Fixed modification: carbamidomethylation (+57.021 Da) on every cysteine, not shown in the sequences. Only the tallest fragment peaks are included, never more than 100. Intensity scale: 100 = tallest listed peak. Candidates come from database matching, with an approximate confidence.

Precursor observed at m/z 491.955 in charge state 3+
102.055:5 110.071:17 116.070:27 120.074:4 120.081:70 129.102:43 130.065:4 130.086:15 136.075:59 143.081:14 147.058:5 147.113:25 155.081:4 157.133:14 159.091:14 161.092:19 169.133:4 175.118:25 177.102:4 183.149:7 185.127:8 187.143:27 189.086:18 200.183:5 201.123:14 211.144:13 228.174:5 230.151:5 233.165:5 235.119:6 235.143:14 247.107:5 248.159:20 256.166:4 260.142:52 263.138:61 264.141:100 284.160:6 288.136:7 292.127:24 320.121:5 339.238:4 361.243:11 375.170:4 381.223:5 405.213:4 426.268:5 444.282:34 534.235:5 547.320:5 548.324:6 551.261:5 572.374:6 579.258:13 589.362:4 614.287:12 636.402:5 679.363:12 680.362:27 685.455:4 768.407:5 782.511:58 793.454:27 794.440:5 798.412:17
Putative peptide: [Carbamyl]-MLSGFIPLKPTVK (0.85)
Mods: carbamylation on the N-terminus; Share of listed intensity explained: 36%; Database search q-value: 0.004; Residues the ladder does not order: M1-L2, G4-F5, P10-V12
Interpreted peaks: 120.081 = imm F; 782.511 = y7; 260.142 = a2; 129.102 = y1-H2O; 444.282 = y4; 147.113 = y1; 292.127 = int SGF; 130.086 = y1-NH3; 579.258 = b5; 288.136 = b2; 572.374 = y5; 636.402 = int PLKPTV; 551.261 = a5; 147.058 = a1; 426.268 = y4-H2O; 685.455 = y6; 405.213 = int LSGF; 339.238 = int PLK; 375.170 = b3

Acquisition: The proteins had been digested by trypsin. Acquisition instrument: Q Exactive Plus.